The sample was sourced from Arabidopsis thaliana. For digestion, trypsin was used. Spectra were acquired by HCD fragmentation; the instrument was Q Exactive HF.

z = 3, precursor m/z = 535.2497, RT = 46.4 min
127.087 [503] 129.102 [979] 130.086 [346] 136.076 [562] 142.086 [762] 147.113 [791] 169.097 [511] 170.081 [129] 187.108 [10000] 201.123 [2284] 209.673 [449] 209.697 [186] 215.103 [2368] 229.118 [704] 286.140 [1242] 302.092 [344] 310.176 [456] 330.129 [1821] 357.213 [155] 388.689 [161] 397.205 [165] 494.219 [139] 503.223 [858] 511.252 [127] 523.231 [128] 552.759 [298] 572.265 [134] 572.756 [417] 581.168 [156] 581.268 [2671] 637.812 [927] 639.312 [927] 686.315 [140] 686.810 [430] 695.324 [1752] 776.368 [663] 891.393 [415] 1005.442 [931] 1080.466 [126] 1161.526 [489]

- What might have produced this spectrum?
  {"DVDIGVNDHGANSYK": "almost certain, 99%"}

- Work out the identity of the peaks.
  y1: 147.113
y2: 310.176
y3: 397.205
y4: 511.252
y6: 639.312
y7: 776.368
y7(2+): 388.689
y8: 891.393
y9: 1005.442
y9(2+): 503.223
y10(2+): 552.759
y11: 1161.526
y11(2+): 581.268
y12(2+): 637.812
y13(2+): 695.324
b2: 215.103
b3: 330.129
y1-18: 129.102
y1-17: 130.086
y4-17: 494.219
y11-18(2+): 572.265
y11-17(2+): 572.756
y13-18(2+): 686.315
y13-17(2+): 686.810
a2: 187.108
internal DI-28: 201.123
internal DI: 229.118
internal DIG: 286.140
immonium Y: 136.076